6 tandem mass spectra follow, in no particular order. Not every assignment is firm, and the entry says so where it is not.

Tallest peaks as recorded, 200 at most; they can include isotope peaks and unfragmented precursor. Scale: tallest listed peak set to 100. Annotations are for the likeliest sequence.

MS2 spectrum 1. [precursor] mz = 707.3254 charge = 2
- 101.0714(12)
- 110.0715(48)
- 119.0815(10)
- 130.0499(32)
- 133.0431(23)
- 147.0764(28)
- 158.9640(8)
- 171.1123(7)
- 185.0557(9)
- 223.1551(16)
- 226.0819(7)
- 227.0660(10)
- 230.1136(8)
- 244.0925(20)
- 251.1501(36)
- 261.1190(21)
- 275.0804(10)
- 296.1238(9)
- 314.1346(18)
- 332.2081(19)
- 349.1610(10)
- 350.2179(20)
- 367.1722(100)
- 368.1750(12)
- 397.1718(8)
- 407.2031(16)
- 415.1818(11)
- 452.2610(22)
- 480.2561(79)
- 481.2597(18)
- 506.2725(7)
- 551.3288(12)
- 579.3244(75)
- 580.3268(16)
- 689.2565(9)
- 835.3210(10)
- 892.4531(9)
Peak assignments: 147.08 y1, 261.12 y2, 835.32 y7, 230.11 b2, 367.17 b3, 480.26 b4, 579.32 b5, 892.45 b8, 130.05 y1-NH3, 244.09 y2-NH3, 349.16 b3-H2O, 452.26 a4, 551.33 a5, 223.16 internal-HL-CO, 251.15 internal-HL, 275.08 internal-C[+57.0215]N, 296.12 internal-PTD-H2O, 314.13 internal-PTD, 350.22 internal-HLV, 415.18 internal-PTDT, 689.26 internal-PTDTC[+57.0215]N, 101.07 imm. Q, 110.07 imm. H, 133.04 imm. C(cam), 368.18 b3 iso1, 481.26 b4 iso1, 580.33 b5 iso1
Putative peptide: TQHLVPTDTC[+57.0215]NQ
Chance of being right: 99%
Theoretical neutral mass: 1412.6354 Da | Explained intensity: 87% | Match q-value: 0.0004 | Source protein: Odorant-binding protein (Obp1f, P08937)

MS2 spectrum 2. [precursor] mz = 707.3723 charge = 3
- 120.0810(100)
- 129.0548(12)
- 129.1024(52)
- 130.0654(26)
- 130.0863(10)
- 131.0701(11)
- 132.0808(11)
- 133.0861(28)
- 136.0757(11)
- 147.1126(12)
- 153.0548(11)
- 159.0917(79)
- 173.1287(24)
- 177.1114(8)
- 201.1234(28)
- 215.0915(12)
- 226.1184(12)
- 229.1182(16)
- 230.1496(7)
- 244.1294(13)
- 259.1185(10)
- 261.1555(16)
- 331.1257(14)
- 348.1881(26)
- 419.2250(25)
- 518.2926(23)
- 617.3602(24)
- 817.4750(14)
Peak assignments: 147.11 y1, 261.16 y2, 348.19 y3, 419.23 y4, 518.29 y5, 617.36 y6, 817.48 y8, 229.12 b2, 129.10 y1-H2O, 130.09 y1-NH3, 244.13 y2-NH3, 201.12 a2, 120.08 imm. F, 159.09 imm. W
Putative peptide: LDVDKLNGDWFSIVVASNK
Chance of being right: 90%
Theoretical neutral mass: 2119.0950 Da | Explained intensity: 69% | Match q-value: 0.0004

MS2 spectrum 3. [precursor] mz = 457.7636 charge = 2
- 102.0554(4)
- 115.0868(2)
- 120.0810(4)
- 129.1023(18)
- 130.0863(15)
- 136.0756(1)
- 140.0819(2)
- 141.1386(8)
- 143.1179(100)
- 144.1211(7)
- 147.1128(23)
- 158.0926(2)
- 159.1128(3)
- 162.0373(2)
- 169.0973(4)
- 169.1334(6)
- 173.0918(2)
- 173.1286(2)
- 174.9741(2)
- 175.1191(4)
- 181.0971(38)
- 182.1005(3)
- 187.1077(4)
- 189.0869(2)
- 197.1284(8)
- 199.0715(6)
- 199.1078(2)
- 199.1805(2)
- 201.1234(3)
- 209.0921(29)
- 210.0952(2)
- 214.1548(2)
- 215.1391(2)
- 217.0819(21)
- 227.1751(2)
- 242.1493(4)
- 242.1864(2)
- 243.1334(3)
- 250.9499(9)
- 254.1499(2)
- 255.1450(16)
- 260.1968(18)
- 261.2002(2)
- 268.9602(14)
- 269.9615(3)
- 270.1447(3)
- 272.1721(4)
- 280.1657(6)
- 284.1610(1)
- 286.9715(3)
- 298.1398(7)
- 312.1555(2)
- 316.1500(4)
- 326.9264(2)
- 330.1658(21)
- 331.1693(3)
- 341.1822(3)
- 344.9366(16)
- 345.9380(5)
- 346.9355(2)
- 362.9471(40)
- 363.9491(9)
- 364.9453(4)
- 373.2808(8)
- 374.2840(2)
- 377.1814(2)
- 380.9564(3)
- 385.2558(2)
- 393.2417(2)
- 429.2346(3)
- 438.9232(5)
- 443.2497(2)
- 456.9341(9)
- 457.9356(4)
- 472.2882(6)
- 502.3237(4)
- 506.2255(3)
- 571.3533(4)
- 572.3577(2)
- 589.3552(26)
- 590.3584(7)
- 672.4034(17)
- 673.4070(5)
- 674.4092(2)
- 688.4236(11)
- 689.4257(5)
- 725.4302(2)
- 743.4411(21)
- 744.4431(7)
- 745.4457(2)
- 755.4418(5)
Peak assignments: 147.11 y1, 260.20 y2, 373.28 y3, 502.32 y4, 589.36 y5, 688.42 y6, 393.24 y7²⁺, 129.10 y1-H2O, 130.09 y1-NH3, 242.19 y2-H2O, 209.09 b2-H2O, 102.06 a1, 199.11 a2, 284.16 internal-PVS, 298.14 internal-VSE-H2O, 312.16 internal-SEL-H2O, 316.15 internal-VSE, 330.17 internal-SEL, 429.23 internal-VSEL, 443.25 internal-SELL, 210.10 b2-H2O iso1, 261.20 y2 iso1, 331.17 internal-SEL iso1, 374.28 y3 iso1, 590.36 y5 iso1, 689.43 y6 iso1
Putative peptide: EPVSELLK
Chance of being right: 99%
Theoretical neutral mass: 913.5120 Da | Explained intensity: 31% | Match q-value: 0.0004 | Source protein: Cathepsin D (Ctsd, P24268)

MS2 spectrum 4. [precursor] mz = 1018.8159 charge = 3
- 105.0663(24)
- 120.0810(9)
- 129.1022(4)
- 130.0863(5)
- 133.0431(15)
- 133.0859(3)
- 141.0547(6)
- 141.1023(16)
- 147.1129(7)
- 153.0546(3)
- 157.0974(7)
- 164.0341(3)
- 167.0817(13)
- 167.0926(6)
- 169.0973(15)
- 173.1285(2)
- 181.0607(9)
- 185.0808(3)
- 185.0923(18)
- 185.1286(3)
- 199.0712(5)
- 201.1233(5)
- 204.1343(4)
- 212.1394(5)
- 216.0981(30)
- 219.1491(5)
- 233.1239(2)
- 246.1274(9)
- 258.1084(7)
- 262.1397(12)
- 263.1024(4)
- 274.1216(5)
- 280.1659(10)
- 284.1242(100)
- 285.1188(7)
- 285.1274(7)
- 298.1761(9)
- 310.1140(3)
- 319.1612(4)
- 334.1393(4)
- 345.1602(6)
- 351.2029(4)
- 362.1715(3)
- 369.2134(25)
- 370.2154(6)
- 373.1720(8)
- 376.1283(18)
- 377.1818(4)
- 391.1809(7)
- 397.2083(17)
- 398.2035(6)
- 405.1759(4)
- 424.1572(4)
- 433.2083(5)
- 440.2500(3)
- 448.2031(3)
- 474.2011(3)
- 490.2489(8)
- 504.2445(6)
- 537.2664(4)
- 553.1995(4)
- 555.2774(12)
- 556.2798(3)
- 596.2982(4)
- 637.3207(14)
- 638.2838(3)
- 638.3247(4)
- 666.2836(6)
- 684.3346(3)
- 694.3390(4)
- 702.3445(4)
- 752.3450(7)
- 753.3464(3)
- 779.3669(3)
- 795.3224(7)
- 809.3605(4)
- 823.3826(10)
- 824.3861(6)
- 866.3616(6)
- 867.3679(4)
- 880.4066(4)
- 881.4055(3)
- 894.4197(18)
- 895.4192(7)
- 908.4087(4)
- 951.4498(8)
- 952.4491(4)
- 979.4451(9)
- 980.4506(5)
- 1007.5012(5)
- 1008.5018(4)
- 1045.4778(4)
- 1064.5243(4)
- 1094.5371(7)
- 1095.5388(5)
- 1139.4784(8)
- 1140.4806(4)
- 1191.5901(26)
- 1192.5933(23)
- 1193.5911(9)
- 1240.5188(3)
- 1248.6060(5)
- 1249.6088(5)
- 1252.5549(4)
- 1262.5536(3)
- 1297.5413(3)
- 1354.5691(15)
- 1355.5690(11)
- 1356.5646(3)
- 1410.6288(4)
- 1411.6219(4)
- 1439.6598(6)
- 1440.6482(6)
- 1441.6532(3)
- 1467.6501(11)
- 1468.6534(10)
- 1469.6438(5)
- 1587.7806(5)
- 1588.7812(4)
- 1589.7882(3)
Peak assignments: 147.11 y1, 262.14 y2, 391.18 y3, 490.25 y4, 637.32 y5, 319.16 y5²⁺, 752.35 y6, 823.38 y7, 894.42 y8, 1007.50 y9, 1094.54 y10, 1191.59 y11, 596.30 y11²⁺, 1587.78 y15, 216.10 b2, 376.13 b3, 1240.52 b10, 1354.57 b11, 1467.65 b12, 129.10 y1-H2O, 130.09 y1-NH3, 373.17 y3-H2O, 199.07 b2-NH3, 1439.66 a12, 258.11 internal-AAD, 280.17 internal-LPS-H2O, 284.12 internal-PAD, 298.18 internal-LPS, 334.14 internal-ADF, 345.16 internal-C[+57.0215]LA, 362.17 internal-DFV, 369.21 internal-PSIA, 397.21 internal-IPAD, 405.18 internal-AADF, 424.16 internal-H[+57.0215]DN, 433.21 internal-ADFV, 440.25 internal-PSIAA, 474.20 internal-C[+57.0215]LAE, 553.20 internal-EH[+57.0215]DN, 555.28 internal-PSIAAD, 120.08 imm. F, 133.04 imm. C(cam), 285.13 internal-PAD iso1, 370.22 internal-PSIA iso1, 556.28 internal-PSIAAD iso1, 638.32 y5 iso1, 753.35 y6 iso1, 824.39 y7 iso1, 895.42 y8 iso1, 1008.50 y9 iso1, 1095.54 y10 iso1, 1192.59 y11 iso1, 1193.59 y11 iso2, 1355.57 b11 iso1, 1356.56 b11 iso2, 1468.65 b12 iso1, 1588.78 y15 iso1, 1589.79 y15 iso2
Putative peptide: SQC[+57.0215]LAEIEH[+57.0215]DNIPADLPSIAADFVEDK
Chance of being right: 45%
Close rivals: SQC[+57.0215]LAEIEHD[+57.0215]NIPADLPSIAADFVEDK (prob. 10%); SQC[+57.0215]LAE[+57.0215]IEHDNIPADLPSIAADFVEDK (prob. 10%); SQC[+57.0215]LAEIE[+57.0215]HDNIPADLPSIAADFVEDK (prob. 10%)

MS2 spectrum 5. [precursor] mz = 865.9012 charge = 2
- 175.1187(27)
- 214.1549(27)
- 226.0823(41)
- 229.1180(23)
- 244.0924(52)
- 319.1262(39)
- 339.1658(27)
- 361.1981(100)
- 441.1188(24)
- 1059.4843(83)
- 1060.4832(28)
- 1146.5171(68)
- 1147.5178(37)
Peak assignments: 175.12 y1, 361.20 y2, 1059.48 y9, 1146.52 y10, 244.09 b2, 226.08 b2-H2O, 339.17 b3-H2O, 229.12 internal-LD, 1060.48 y9 iso1, 1147.52 y10 iso1
Putative peptide: ENLDISPSEVNGDWR
Chance of being right: 90%
Theoretical neutral mass: 1729.7907 Da | Explained intensity: 84% | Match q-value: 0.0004 | Source protein: Odorant-binding protein (Obp1f, P08937)

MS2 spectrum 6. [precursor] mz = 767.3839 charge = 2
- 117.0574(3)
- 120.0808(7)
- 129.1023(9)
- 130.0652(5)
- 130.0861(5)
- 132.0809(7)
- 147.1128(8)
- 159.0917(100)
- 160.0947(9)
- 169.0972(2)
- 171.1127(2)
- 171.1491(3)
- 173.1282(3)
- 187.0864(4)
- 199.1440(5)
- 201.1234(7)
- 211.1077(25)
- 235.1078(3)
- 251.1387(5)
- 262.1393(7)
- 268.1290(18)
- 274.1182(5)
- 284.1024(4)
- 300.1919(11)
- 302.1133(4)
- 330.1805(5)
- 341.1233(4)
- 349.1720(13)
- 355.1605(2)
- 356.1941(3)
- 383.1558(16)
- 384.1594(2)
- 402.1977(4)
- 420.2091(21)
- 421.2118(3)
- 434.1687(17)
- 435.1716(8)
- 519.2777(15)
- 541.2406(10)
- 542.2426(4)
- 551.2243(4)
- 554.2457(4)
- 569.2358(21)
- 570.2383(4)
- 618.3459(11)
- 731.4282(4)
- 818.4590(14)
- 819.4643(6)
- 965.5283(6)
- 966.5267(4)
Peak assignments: 147.11 y1, 262.14 y2, 349.17 y3, 420.21 y4, 519.28 y5, 618.35 y6, 731.43 y7, 818.46 y8, 965.53 y9, 211.11 b2, 268.13 b3, 383.16 b4, 569.24 b5, 129.10 y1-H2O, 130.09 y1-NH3, 402.20 y4-H2O, 551.22 b5-H2O, 355.16 a4, 541.24 a5, 171.11 internal-VA, 171.15 internal-VV-CO, 173.13 internal-SI-CO, 199.14 internal-VV, 201.12 internal-SI, 235.11 internal-FS, 274.12 internal-DW-CO, 300.19 internal-SIV, 302.11 internal-DW, 120.08 imm. F, 159.09 imm. W, 160.09 imm. W iso1, 384.16 b4 iso1, 421.21 y4 iso1, 542.24 a5 iso1, 570.24 b5 iso1, 819.46 y8 iso1, 966.53 y9 iso1
Putative peptide: LN[-17.0265]GDWFSIVVASDK
Chance of being right: 75%

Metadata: Source organism: Rattus norvegicus. The peptides result from digestion with trypsin.